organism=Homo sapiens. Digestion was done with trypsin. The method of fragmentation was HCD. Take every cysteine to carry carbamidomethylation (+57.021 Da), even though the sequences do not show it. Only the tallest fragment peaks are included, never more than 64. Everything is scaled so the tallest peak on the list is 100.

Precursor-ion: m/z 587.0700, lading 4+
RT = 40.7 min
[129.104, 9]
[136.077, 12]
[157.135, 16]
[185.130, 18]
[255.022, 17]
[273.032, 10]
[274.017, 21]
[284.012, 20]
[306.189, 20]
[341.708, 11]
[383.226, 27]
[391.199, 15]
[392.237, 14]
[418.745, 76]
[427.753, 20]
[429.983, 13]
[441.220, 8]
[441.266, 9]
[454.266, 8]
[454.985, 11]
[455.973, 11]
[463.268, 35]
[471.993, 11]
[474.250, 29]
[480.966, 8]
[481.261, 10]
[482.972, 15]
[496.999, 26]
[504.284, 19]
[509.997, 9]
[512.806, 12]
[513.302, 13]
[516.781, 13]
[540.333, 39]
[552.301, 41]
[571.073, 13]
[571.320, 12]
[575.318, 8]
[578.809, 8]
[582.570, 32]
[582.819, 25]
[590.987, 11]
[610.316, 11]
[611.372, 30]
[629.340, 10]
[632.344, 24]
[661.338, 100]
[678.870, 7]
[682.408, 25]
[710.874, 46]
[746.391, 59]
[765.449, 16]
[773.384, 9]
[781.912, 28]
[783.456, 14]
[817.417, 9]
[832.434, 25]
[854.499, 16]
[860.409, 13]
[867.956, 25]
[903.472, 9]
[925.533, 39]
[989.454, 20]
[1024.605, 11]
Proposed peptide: RGLNVAATAAVM[Oxidation]AASKGQGALSER (secure, 99%)
Theoretical neutral mass: 2344.2281 Da
Precursor mass error: +9.7 ppm
Matched intensity: 79%
Cleavages seen: 15 of 23
Organism: Homo sapiens
Precursor neutral mass: 2344.251 Da
Residues the ladder does not order: R1-N4, M12-A13, S15-K16, G17-Q18, S22-R24
Marked peaks:
157.135	int AL-28
185.130	int AL
306.189	b6^2
341.708	b7^2
383.226	b8-18^2
391.199	y3
392.237	b8^2
418.745	b9-18^2
427.753	b9^2
441.266	b4
454.266	b10-18^2
463.268	b10^2
474.250	y14^3
504.284	y4
512.806	b11^2
516.781	y10^2
540.333	b5
552.301	y11^2
571.073	precursor-64^4
571.320	precursor-64^4+i
575.318	y5
578.809	y12-18^2
582.570	precursor-18^4
582.819	precursor-17^4
590.987	b19^3
611.372	b6
629.340	y13-64^2
632.344	y6
661.338	y13^2
678.870	y14-64^2
682.408	b7
710.874	y14^2
746.391	y15^2
765.449	b8-18
781.912	y16^2
783.456	b8
817.417	y8
832.434	y17^2
854.499	b9
867.956	y18^2
903.472	y19^2
925.533	b10
1024.605	b11